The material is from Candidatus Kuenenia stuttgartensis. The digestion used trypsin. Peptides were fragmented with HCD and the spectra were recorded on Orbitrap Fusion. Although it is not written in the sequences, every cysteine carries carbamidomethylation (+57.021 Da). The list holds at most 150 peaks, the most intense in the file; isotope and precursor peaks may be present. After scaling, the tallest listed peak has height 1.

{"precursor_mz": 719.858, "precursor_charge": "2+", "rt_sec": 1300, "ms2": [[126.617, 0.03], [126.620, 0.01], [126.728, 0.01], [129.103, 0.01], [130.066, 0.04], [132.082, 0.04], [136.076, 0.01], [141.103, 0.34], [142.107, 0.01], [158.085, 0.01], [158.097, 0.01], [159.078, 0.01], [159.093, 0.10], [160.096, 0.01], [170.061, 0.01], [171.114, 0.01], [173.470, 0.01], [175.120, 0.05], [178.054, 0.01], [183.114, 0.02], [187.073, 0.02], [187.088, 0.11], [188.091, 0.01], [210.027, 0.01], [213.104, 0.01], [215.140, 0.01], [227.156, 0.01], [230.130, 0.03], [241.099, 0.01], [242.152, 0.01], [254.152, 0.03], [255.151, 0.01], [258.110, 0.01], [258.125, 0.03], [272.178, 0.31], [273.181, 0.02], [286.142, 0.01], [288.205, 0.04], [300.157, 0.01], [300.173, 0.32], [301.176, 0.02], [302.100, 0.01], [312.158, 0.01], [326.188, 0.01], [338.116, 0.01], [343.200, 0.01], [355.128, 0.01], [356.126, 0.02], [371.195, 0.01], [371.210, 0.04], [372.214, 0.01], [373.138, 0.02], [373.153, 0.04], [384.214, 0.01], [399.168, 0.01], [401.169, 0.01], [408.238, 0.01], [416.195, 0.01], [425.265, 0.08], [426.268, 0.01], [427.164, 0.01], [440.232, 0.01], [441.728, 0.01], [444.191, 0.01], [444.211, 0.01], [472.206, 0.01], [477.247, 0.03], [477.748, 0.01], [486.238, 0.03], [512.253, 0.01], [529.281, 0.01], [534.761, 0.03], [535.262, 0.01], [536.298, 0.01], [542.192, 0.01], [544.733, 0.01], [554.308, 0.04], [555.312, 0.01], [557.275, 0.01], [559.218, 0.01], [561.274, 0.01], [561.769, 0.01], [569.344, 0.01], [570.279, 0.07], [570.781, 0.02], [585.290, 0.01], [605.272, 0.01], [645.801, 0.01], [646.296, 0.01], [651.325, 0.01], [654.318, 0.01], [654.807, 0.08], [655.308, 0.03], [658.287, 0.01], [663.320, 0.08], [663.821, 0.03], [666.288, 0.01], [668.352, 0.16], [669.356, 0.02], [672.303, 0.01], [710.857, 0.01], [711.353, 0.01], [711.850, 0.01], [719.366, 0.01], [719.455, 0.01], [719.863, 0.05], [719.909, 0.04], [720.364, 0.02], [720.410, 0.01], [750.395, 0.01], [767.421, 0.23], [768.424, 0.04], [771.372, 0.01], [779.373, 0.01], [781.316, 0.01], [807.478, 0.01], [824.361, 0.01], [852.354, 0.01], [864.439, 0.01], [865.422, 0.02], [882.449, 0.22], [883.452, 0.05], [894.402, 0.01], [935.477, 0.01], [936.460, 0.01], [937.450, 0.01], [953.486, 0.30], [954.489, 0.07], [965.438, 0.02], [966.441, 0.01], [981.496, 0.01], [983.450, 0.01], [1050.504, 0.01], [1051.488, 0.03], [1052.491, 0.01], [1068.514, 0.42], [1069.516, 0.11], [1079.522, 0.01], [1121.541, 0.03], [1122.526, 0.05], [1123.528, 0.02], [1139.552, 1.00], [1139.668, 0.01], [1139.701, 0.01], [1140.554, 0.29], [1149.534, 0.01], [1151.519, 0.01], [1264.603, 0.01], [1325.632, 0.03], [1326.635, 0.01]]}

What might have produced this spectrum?
LWADADVNEHLR (99%)

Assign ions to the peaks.
159.078 (int. AD-CO) | 159.093 (Imm-W) | 160.096 (Imm-W isotope) | 175.120 (y1+) | 187.073 (int. AD) | 230.130 (int. WA-CO) | 258.110 (int. ADA) | 258.125 (int. WA) | 272.178 (a2+) | 273.181 (a2+ isotope) | 286.142 (int. ADV) | 288.205 (y2+) | 300.173 (b2+) | 301.176 (b2+ isotope) | 302.100 (int. DAD) | 371.210 (b3+) | 372.214 (b3+ isotope) | 373.138 (int. ADAD) | 373.153 (int. WAD) | 384.214 (y6++) | 401.169 (int. DADV) | 408.238 (y3-NH3+) | 425.265 (y3+) | 426.268 (y3+ isotope) | 441.728 (y7++) | 444.191 (int. WADA) | 477.247 (y8++) | 477.748 (y8++ isotope) | 486.238 (b4+) | 529.281 (a5+) | 534.761 (y9++) | 535.262 (y9++ isotope) | 536.298 (y4-H2O+) | 554.308 (y4+) | 555.312 (y4+ isotope) | 557.275 (b5+) | 561.274 (y10-H2O++) | 561.769 (y10-NH3++) | 570.279 (y10++) | 570.781 (y10++ isotope) | 651.325 (y5-NH3+) | 654.318 (y11-H2O++) | 654.807 (y11-NH3++) | 655.308 (y11-NH3++ isotope) | 663.320 (y11++) | 663.821 (y11++ isotope) | 668.352 (y5+) | 669.356 (y5+ isotope) | 672.303 (b6+) | 710.857 (p-H2O++) | 711.353 (p-H2O++ isotope) | 711.850 (p-H2O++ 2nd isotope) | 719.863 (p++) | 720.364 (p++ isotope) | 750.395 (y6-NH3+) | 767.421 (y6+) | 768.424 (y6+ isotope) | 771.372 (b7+) | 864.439 (y7-H2O+) | 865.422 (y7-NH3+) | 882.449 (y7+) | 883.452 (y7+ isotope) | 935.477 (y8-H2O+) | 936.460 (y8-NH3+) | 953.486 (y8+) | 954.489 (y8+ isotope) | 1050.504 (y9-H2O+) | 1051.488 (y9-NH3+) | 1052.491 (y9-NH3+ isotope) | 1068.514 (y9+) | 1069.516 (y9+ isotope) | 1121.541 (y10-H2O+) | 1122.526 (y10-NH3+) | 1123.528 (a10+) | 1139.552 (y10+) | 1140.554 (y10+ isotope) | 1151.519 (b10+) | 1264.603 (b11+) | 1325.632 (y11+) | 1326.635 (y11+ isotope)

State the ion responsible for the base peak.
m/z 1139.552 is labelled y10+, which refers to the last 10 residues (ADADVNEHLR), charge 1+.

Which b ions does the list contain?
b2, b3, b4, b5, b6, b7, b10 and b11.